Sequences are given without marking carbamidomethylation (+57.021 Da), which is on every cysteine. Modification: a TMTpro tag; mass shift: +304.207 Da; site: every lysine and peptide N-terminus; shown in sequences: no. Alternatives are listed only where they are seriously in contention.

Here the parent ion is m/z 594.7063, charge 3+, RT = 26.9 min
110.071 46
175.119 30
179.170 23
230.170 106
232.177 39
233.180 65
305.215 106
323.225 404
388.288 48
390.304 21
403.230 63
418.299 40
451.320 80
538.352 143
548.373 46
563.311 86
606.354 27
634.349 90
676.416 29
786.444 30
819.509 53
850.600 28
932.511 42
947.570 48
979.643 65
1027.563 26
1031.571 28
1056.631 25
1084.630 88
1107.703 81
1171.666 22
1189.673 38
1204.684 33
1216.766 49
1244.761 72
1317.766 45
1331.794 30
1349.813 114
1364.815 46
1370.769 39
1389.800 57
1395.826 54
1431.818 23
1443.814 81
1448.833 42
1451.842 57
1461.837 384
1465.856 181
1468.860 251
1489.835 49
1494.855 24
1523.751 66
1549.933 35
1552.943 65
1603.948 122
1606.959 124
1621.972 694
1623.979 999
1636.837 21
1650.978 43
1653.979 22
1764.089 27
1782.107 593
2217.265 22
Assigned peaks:
  451.320 y1 +K
  538.352 y2 +S
  932.511 y5 +EQH
  1364.815 y6 +K
  418.299 b1 +L
  850.600 b2 +K
  979.643 b3 +E
  1107.703 b4 +Q
  1244.761 b5 +H
  1331.794 b6 +S
  786.444 y4-NH3
  390.304 a1
  1216.766 a5
  1782.107 prec
  110.071 immonium H
  305.215 cleaved tag
Putative peptide: LKEQHSK
Probability correct: 90%
PTMs: only the fixed ones
Elemental formula: C61[13C]21H139N15[15N]6O21
Precursor mass error: -0.6 ppm
Explained intensity: 23%
Cleavages seen: 6 of 6
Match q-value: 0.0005
Organism: Rattus norvegicus
Precursor neutral mass: 1781.097 Da
Order taken from the database: none

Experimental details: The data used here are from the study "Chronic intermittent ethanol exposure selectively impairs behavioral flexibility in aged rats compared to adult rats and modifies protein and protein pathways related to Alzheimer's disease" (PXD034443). The sample analysed here came from Rattus norvegicus. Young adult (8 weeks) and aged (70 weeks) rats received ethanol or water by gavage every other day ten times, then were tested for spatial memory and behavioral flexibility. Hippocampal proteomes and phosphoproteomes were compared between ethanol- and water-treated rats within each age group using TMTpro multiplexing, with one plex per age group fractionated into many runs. Recorded for this sample: material: hippocampus; time: aged (70 weeks old at start); tmt mix: ethanol gavage and water gavage rats; fraction: 14. Peptides were produced with trypsin as the protease. Data were collected on Q Exactive HF.